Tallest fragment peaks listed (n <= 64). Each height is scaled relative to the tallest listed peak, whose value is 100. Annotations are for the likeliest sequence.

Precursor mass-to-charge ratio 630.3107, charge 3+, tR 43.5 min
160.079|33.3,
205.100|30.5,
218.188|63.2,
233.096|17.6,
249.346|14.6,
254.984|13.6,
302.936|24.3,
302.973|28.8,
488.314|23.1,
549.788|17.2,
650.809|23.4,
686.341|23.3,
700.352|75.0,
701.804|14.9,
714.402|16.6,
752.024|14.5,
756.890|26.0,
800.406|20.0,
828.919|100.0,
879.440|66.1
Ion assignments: 488.314 -> y4, 549.788 -> y9++, 650.809 -> y11++, 700.352 -> y12++, 756.890 -> y13++, 800.406 -> y14++, 828.919 -> y15++, 879.440 -> y16++, 233.096 -> b2, 205.100 -> a2
Top hit: MTGSLVSDRSHDDIVTR
Est. probability: 0.99
Also possible: nothing close
Mods: none
Chemical formula: C76H129N25O29S
Calculated mass: 1887.9109 Da
Precursor mass error: -0.3 ppm
Share of listed intensity explained: 62%
Cleavages seen: 8 of 16
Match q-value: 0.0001
Source protein: Histone acetyltransferase KAT5 (KAT5, Q92993)
Location: 212-228
Measured neutral mass: 1887.910 Da

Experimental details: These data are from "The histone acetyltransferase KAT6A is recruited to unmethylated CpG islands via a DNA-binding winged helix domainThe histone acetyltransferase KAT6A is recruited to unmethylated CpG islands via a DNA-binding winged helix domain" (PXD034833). The analysed material came from Homo sapiens. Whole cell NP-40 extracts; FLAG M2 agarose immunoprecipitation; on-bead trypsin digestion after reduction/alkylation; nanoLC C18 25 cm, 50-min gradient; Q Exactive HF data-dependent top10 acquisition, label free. Conditions of this sample: strain: HEK293; material: cells; extract: FLAG immunoprecipitation. The protease here was trypsin. Instrument and fragmentation method: Q Exactive HF, HCD.